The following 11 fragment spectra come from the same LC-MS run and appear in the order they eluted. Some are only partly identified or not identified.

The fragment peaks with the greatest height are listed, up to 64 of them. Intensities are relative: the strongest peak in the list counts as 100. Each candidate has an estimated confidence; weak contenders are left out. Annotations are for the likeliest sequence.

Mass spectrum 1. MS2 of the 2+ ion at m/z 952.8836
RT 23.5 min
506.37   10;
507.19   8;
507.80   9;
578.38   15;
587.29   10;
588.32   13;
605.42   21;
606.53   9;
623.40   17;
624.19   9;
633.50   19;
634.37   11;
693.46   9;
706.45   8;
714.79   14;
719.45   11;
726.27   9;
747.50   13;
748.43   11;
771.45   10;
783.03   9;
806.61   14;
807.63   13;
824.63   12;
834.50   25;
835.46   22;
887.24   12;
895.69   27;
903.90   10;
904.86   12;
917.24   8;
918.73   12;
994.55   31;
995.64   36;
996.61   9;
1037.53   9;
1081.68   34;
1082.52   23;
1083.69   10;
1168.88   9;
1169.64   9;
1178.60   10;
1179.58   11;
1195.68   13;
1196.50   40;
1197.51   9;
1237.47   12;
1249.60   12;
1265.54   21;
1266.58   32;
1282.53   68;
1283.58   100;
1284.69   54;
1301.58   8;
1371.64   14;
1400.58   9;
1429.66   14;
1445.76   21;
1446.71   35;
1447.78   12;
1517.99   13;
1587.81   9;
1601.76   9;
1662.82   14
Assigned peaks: 605.42 -> y5, 606.53 -> y5 M+1, 623.40 -> b6, 719.45 -> y6, 834.50 -> y7, 994.55 -> y8, 1081.68 -> y9, 1082.52 -> y9 M+1, 1178.60 -> y10-NH3, 1195.68 -> y10, 1282.53 -> y11, 1283.58 -> b12-NH3, 1284.69 -> b12-NH3 M+1, 1445.76 -> y12
Best candidate: VSDSAYSNSC(+57.02)S(+27.99)NSQSQR
Match confidence: 60%
Runners-up: VSDSAYSNSC(+57.02)SNS(+27.99)QSQR - 15%; VSDSAYSNSC(+57.02)SNSQS(+27.99)QR - 15%; anything else - 10%

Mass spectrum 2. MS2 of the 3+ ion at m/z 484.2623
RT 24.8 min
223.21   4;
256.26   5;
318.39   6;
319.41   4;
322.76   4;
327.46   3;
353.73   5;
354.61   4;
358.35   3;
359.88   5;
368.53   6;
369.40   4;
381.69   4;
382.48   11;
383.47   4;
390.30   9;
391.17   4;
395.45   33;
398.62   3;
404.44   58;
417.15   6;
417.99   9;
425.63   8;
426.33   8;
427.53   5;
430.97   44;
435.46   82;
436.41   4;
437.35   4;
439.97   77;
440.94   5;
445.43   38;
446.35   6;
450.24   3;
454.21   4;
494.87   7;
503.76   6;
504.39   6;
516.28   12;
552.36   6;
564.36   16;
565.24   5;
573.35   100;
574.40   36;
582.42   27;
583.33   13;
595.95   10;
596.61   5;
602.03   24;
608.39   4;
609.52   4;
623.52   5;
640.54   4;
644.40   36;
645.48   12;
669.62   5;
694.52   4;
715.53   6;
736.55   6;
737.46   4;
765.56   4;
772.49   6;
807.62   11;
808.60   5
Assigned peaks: 358.35 -> y8²⁺, 395.45 -> b9-H2O²⁺, 404.44 -> b9²⁺, 430.97 -> b10-H2O²⁺, 435.46 -> y10²⁺, 439.97 -> b10²⁺, 445.43 -> y4, 446.35 -> y4 M+1, 516.28 -> y5, 564.36 -> b6-H2O, 565.24 -> b6-H2O M+1, 573.35 -> y6, 574.40 -> y6 M+1, 582.42 -> b6, 583.33 -> b6 M+1, 644.40 -> y7, 645.48 -> y7 M+1, 715.53 -> y8, 736.55 -> b8, 737.46 -> b8 M+1, 772.49 -> y9, 807.62 -> b9, 808.60 -> b9 M+1
Best candidate: LGRPGTPGAAGAP(+15.99)GQK
Match confidence: 70%
Runners-up: anything else - 30%

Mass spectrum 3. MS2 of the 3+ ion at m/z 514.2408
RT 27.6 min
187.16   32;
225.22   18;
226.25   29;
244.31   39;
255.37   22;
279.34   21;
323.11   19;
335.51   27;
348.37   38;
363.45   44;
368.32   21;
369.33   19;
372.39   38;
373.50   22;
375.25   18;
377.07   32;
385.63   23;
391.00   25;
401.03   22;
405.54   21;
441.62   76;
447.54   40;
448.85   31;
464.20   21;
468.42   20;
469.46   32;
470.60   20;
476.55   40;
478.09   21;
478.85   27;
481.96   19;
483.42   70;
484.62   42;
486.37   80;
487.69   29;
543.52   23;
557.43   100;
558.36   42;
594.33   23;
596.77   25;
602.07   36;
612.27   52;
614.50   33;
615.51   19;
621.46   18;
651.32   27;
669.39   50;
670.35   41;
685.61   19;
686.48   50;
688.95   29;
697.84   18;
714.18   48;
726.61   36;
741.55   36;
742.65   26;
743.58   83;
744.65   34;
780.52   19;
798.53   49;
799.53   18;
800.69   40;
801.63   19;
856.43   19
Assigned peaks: 226.25 -> y2-H2O, 244.31 -> y2, 279.34 -> y5²⁺, 372.39 -> y3, 391.00 -> b8-H2O²⁺, 401.03 -> y7²⁺, 447.54 -> y11³⁺, 468.42 -> y4-H2O, 476.55 -> y12³⁺, 486.37 -> y4, 557.43 -> y5, 594.33 -> b6-H2O, 602.07 -> y10²⁺, 612.27 -> b6, 688.95 -> b13-H2O²⁺, 697.84 -> b13²⁺, 714.18 -> y12²⁺, 741.55 -> b7, 743.58 -> y6, 744.65 -> y6 M+1, 798.53 -> b8, 799.53 -> b8 M+1, 800.69 -> y7, 801.63 -> y7 M+1
Best candidate: GGSHSWEGE(+57.02)ANKPK
Match confidence: 35%
Runners-up: GGSHSWE(+57.02)GEANKPK - 30%; anything else - 35%

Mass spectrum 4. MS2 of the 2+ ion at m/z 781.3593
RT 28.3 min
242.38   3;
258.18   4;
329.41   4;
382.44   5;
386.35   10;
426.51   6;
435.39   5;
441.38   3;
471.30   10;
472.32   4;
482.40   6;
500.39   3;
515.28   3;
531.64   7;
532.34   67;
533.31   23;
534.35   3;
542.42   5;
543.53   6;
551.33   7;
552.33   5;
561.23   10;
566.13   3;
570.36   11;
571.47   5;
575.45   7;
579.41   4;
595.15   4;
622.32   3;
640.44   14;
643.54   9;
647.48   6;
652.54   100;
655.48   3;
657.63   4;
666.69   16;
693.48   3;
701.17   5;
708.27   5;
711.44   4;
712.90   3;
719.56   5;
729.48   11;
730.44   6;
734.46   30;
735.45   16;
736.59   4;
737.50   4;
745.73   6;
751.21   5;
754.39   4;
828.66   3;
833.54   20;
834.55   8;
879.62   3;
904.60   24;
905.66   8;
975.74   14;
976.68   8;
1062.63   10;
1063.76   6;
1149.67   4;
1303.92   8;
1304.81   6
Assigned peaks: 435.39 -> y3, 482.40 -> b5-H2O, 500.39 -> b5, 532.34 -> y4, 533.31 -> y4 M+1, 570.36 -> b6-NH3, 571.47 -> b6-NH3 M+1, 575.45 -> y11²⁺, 640.44 -> b7-H2O, 643.54 -> y13-H2O²⁺, 647.48 -> y5, 652.54 -> y13²⁺, 711.44 -> b8-H2O, 729.48 -> b8, 730.44 -> b8 M+1, 734.46 -> y6, 735.45 -> y6 M+1, 833.54 -> y7, 834.55 -> y7 M+1, 904.60 -> y8, 905.66 -> y8 M+1, 975.74 -> y9, 976.68 -> y9 M+1, 1062.63 -> y10, 1063.76 -> y10 M+1, 1149.67 -> y11
Best candidate: (+27.99)-TEPGSSAAVSDPC(+57.02)KK
Match confidence: 55%
Runners-up: T(+27.99)EPGSSAAVSDPC(+57.02)KK - 30%; anything else - 15%

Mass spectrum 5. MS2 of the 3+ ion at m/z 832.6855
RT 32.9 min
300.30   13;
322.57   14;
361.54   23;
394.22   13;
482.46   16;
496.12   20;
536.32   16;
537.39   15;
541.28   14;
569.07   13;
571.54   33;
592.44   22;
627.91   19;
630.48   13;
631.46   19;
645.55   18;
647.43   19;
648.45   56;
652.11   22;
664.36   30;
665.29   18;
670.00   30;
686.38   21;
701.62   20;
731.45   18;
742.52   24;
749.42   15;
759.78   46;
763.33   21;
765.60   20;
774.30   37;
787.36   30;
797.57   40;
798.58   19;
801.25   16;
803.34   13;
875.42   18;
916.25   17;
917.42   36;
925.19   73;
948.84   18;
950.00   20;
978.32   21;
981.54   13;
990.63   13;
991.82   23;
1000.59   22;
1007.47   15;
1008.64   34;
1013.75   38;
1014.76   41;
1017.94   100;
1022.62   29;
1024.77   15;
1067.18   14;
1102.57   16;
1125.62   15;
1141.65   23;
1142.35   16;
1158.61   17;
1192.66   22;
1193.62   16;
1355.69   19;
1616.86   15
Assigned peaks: 300.30 -> b3, 536.32 -> y6, 571.54 -> y11²⁺, 630.48 -> b6-H2O, 631.46 -> b6-NH3, 647.43 -> y7-NH3, 648.45 -> b6, 664.36 -> y7, 731.45 -> b7-H2O, 742.52 -> b15²⁺, 749.42 -> b7, 774.30 -> y15²⁺, 925.19 -> y19²⁺, 1007.47 -> b11, 1008.64 -> y21-H2O²⁺, 1013.75 -> y10, 1017.94 -> y21²⁺, 1024.77 -> b20²⁺, 1141.65 -> y11, 1192.66 -> b13, 1193.62 -> b13 M+1, 1355.69 -> b14, 1616.86 -> y16-NH3
Best candidate: SDPYGQTGGSGNAYQN(+0.98)AYQSSGASK
Match confidence: 45%
Runners-up: SDPYGQTGGSGNAYQNAYQ(+0.98)SSGASK - 40%; anything else - 15%

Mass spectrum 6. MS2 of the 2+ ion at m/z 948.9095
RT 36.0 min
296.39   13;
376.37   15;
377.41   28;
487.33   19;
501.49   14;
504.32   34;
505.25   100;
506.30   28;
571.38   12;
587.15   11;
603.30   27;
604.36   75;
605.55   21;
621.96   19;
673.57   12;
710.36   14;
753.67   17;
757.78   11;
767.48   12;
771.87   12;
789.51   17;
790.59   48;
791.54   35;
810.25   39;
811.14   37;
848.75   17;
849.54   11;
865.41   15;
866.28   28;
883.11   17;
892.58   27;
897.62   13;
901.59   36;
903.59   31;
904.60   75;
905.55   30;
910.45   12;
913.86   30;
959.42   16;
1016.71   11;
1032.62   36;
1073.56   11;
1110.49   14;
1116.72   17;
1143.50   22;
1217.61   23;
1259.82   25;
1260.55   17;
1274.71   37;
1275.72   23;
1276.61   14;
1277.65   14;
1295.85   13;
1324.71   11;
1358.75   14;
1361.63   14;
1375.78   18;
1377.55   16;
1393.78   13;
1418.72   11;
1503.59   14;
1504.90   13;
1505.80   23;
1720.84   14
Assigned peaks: 376.37 -> y3, 487.33 -> y4-H2O, 505.25 -> y4, 506.30 -> y4 M+1, 604.36 -> y5, 605.55 -> y5 M+1, 753.67 -> y14²⁺, 790.59 -> y6, 810.25 -> y15²⁺, 865.41 -> b9, 904.60 -> y7, 905.55 -> y7 M+1, 1032.62 -> y8, 1217.61 -> y10, 1274.71 -> y11, 1361.63 -> y12, 1375.78 -> b13-NH3, 1418.72 -> y13, 1503.59 -> b14-H2O, 1505.80 -> y14
Best candidate: NYNSGSGGQQNWVQ(+0.98)NSR
Match confidence: 30%
Runners-up: NYNSGSGGQQNWVQN(+0.98)SR - 30%; NYNSGSGGQQN(+0.98)WVQNSR - 25%; NYNSGSGGQQ(+0.98)NWVQNSR - 5%

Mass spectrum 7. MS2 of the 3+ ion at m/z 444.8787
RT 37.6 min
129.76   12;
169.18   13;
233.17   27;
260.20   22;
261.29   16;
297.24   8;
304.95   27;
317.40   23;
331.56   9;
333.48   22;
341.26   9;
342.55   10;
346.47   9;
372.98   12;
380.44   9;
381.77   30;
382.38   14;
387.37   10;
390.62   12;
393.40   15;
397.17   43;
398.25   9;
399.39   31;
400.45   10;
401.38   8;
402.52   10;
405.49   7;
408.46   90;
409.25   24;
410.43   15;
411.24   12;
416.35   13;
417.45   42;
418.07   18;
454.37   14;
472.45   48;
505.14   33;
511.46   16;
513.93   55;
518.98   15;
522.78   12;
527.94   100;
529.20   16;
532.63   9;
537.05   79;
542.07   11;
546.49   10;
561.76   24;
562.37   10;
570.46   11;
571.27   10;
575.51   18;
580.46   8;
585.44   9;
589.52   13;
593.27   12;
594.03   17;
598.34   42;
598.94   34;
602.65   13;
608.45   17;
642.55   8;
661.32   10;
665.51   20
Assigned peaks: 304.95 -> y6²⁺, 317.40 -> y3, 333.48 -> y7²⁺, 454.37 -> y4, 472.45 -> y9²⁺, 511.46 -> y5, 537.05 -> y10²⁺, 608.45 -> y6, 665.51 -> y7
Best candidate: M(+15.99)LEYS(+27.99)GPGHGIK
Match confidence: 85%
Runners-up: anything else - 15%
Order taken from the database: M1-L2, Y4-S5, G10-K12

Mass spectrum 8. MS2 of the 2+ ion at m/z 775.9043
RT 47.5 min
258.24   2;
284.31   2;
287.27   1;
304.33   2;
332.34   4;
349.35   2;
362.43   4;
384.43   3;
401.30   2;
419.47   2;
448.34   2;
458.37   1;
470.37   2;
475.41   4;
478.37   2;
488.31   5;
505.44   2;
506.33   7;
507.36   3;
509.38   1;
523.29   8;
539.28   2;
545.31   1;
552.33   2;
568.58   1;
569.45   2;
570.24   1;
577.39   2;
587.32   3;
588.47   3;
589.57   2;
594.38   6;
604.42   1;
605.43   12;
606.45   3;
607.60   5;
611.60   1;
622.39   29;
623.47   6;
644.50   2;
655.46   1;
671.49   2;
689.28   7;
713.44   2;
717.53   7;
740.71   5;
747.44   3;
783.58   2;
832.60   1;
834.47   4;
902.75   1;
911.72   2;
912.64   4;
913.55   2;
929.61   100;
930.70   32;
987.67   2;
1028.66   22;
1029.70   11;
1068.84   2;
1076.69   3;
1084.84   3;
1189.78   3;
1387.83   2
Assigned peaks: 362.43 -> y3, 475.41 -> y4, 505.44 -> b4-H2O, 506.33 -> b4-NH3, 507.36 -> b4-NH3 M+1, 523.29 -> b4, 588.47 -> y5, 594.38 -> a5, 605.43 -> b5-NH3, 606.45 -> b5-NH3 M+1, 607.60 -> y10²⁺, 622.39 -> b5, 623.47 -> b5 M+1, 717.53 -> y6, 834.47 -> b7, 911.72 -> y8-H2O, 912.64 -> y8-NH3, 913.55 -> y8-NH3 M+1, 929.61 -> y8, 930.70 -> y8 M+1, 1028.66 -> y9, 1029.70 -> y9 M+1, 1076.69 -> b9, 1189.78 -> b10
Best candidate: SSYK(+57.02)VPDEILSQK
Match confidence: 70%
Runners-up: (+57.02)-SSYKVPDEILSQK - 20%

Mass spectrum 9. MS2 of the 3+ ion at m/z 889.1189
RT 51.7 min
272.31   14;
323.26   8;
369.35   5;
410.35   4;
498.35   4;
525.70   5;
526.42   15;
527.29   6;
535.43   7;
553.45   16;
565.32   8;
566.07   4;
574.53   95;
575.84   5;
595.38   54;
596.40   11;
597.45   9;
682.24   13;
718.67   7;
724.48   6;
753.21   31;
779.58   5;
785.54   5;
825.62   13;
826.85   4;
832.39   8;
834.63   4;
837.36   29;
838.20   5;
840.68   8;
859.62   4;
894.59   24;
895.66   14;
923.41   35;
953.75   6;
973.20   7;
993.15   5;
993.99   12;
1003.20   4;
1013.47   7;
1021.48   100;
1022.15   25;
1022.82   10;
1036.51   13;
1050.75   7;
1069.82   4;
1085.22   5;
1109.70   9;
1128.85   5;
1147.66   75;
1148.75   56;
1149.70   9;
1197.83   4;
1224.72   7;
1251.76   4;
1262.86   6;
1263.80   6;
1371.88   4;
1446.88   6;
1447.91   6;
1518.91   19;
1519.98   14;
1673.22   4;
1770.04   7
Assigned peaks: 272.31 -> y2, 410.35 -> b3, 498.35 -> y4, 574.53 -> y10²⁺, 595.38 -> y5, 596.40 -> y5 M+1, 724.48 -> y6, 753.21 -> y13²⁺, 779.58 -> y14-H2O²⁺, 825.62 -> y7, 837.36 -> y15²⁺, 894.59 -> a8, 923.41 -> y17²⁺, 953.75 -> y8, 1021.48 -> y19²⁺, 1036.51 -> b19²⁺, 1050.75 -> y9, 1128.85 -> y21²⁺, 1147.66 -> y10, 1148.75 -> y10 M+1, 1197.83 -> b22²⁺, 1262.86 -> y11, 1518.91 -> b14, 1519.98 -> b14 M+1
Best candidate: FFN(+0.98)SKPVTAPAELDPPKTEPPEPR
Match confidence: 35%
Runners-up: anything else - 65%

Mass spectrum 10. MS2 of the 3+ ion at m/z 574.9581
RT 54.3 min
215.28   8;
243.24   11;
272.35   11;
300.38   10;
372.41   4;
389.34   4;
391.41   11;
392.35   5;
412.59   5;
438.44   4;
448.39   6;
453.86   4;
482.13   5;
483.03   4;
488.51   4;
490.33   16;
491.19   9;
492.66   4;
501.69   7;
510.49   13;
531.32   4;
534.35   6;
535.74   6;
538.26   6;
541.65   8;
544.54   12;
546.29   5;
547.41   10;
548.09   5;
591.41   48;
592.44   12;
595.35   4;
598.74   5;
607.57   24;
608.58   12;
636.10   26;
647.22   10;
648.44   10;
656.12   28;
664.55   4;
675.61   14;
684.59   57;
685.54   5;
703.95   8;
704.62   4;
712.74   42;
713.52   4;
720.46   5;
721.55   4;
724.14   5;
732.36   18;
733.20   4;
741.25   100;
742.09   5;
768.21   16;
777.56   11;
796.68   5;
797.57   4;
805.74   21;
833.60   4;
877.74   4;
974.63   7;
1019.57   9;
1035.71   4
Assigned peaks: 215.28 -> a2, 243.24 -> b2, 391.41 -> y3, 490.33 -> y4, 510.49 -> b8²⁺, 591.41 -> y5, 592.44 -> y5 M+1, 636.10 -> y10²⁺, 675.61 -> y11-H2O²⁺, 684.59 -> y11²⁺, 704.62 -> y6, 741.25 -> y12²⁺, 805.74 -> y13²⁺, 833.60 -> y7, 1019.57 -> b8
Best candidate: LELPH(+57.02)ENELTVSER
Match confidence: 50%
Runners-up: LELPHENE(+57.02)LTVSER - 10%; LELPHE(+57.02)NELTVSER - 10%; anything else - 30%

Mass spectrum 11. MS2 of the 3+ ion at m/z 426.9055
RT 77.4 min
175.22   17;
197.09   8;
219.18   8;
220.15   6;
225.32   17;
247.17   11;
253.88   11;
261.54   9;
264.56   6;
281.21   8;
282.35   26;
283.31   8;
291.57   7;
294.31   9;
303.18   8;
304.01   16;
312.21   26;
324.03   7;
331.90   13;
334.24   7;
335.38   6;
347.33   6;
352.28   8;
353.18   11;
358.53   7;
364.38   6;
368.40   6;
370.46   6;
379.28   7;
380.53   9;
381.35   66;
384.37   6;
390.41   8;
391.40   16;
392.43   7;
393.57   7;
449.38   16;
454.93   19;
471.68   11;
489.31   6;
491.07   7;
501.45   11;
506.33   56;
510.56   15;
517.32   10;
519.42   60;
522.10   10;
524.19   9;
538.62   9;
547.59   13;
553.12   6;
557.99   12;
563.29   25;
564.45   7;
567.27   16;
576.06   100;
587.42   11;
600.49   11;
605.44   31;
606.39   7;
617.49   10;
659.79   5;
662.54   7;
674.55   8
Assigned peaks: 175.22 -> y1, 253.88 -> y3²⁺, 282.35 -> y4²⁺, 312.21 -> y2, 331.90 -> y5²⁺, 353.18 -> b3-H2O, 381.35 -> y6²⁺, 454.93 -> y7²⁺, 489.31 -> y3-NH3, 506.33 -> y3, 519.42 -> y8²⁺, 563.29 -> y4, 564.45 -> y4 M+1, 576.06 -> y9²⁺, 617.49 -> b5, 662.54 -> y5
Best candidate: KLEFVVGH(+57.02)HR
Match confidence: 60%
Runners-up: anything else - 40%

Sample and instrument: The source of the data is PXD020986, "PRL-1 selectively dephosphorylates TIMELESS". Organism: Drosophila melanogaster. enzyme=trypsin. The mass spectrometer used was LTQ Orbitrap Elite, with CID as the fragmentation method. Fragment tolerance: 0.5 m/z.